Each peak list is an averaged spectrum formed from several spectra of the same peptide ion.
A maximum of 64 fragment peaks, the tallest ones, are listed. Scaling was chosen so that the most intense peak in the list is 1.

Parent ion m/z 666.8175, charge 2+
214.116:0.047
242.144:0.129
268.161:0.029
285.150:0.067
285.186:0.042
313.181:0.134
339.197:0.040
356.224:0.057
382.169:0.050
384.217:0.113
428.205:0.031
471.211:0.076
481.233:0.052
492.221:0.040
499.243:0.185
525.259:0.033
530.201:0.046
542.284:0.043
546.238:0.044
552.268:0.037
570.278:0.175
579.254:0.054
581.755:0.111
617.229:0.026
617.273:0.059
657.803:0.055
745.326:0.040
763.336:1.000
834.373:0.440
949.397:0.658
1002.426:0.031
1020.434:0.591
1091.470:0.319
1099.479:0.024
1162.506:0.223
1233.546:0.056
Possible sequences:
- VAAAADAPSSEESK - confident, 99%
Modifications: none; Bonds covered: 10 of 13; Order not fixed by the main ion series: P8-S9, S13-K14
Explained peaks: 214.116 = internal AAA, 242.144 = b3+, 285.150 = internal AAAA, 285.186 = a4+, 313.181 = b4+, 356.224 = a5+, 382.169 = y7++, 384.217 = b5+, 481.233 = b6-H2O+, 492.221 = y4+, 499.243 = b6+, 530.201 = internal PSSEE, 542.284 = a7+, 546.238 = y11++, 552.268 = b7-H2O+, 570.278 = b7+, 579.254 = y5+, 581.755 = y12++, 617.229 = internal PSSEES, 617.273 = y13++, 657.803 = parent-H2O++, 745.326 = y7-H2O+, 763.336 = y7+, 834.373 = y8+, 949.397 = y9+, 1002.426 = y10-H2O+, 1020.434 = y10+, 1091.470 = y11+, 1099.479 = b12+, 1162.506 = y12+, 1233.546 = y13+

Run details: The sample was sourced from Zea mays. Fragmentation method: CID.